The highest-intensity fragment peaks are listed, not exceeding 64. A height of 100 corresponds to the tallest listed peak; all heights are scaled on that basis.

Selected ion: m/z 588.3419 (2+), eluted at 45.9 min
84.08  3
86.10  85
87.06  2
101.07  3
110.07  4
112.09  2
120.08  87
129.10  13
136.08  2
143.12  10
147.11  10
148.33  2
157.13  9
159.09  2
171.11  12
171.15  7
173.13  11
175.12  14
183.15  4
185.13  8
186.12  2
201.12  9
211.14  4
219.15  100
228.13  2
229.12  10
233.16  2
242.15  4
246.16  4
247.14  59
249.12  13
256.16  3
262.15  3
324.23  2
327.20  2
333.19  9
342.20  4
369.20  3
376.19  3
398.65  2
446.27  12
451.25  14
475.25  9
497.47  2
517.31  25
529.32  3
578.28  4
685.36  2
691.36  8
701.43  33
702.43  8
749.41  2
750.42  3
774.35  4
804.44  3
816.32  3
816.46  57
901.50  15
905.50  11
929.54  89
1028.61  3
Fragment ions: Imm-L/I = 86.10, Imm-R-NH3 = 112.09, Imm-F = 120.08, int. LA-CO = 157.13, y(1) = 175.12, int. LA = 185.13, int. ID-CO = 201.12, a(2) = 219.15, int. ID = 229.12, b(2) = 247.14, int. LAA = 256.16, y(2) = 262.15, y(3) = 333.19, int. IDL = 342.20, y(4) = 446.27, b(4) = 475.25, y(5) = 517.31, y(7) = 701.43, y(8) = 816.46, y(9) = 929.54, y(10) = 1028.61
Likeliest peptide: FVIDLAALASR
Match confidence: 99%
Could also be: none close
Formula: C54H90N14O15 | Calculated mass: 1174.6710 Da | Mass error: -1.5 ppm | Source protein: CCR4-NOT transcription complex subunit 1 (CNOT1, A5YKK6) | Location: 581-591 | Taxon: Homo sapiens | Stretches of unproven order: L5-A6

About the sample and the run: The analysed material came from Homo sapiens. Experimental condition: run type: fraction series; strain: Hep3B; material: cells; health: hepatocellular carcinoma; method: Q Exactive, data-dependent LC-MS/MS; fraction: fraction 19. The fragmentation method was HCD.